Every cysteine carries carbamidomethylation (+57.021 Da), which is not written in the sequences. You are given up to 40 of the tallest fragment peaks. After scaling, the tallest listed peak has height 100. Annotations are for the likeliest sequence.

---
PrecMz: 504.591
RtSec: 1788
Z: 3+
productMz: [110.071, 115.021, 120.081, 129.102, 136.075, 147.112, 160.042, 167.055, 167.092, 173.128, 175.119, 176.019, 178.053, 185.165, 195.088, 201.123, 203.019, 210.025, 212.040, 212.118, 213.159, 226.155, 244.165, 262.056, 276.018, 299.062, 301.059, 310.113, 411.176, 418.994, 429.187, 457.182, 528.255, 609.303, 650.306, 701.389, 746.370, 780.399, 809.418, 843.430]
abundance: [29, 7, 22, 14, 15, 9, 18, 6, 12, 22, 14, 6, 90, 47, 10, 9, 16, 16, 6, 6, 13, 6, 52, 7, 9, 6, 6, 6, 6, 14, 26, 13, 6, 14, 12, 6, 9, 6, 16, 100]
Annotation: 175.12 [y1 +R], 843.43 [y7], 650.31 [y11++], 213.16 [b2 +IV], 185.17 [a2], 310.11 [int DGH], 457.18 [int FDGH], 110.07 [H immonium], 120.08 [F immonium]
Putative IDs:
1) IVFDGHPSQLNER, 0.90
Mods: none
Elemental formula: C66H102N20O21
Theoretical neutral mass: 1510.7528 Da
Explained intensity: 36%
Bonds covered: 3 of 12
Residues the ladder does not order: I1-V2, F3-H6, P7-E12

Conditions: Peptides were generated by digestion with trypsin. Tandem mass spectra were obtained on Q Exactive.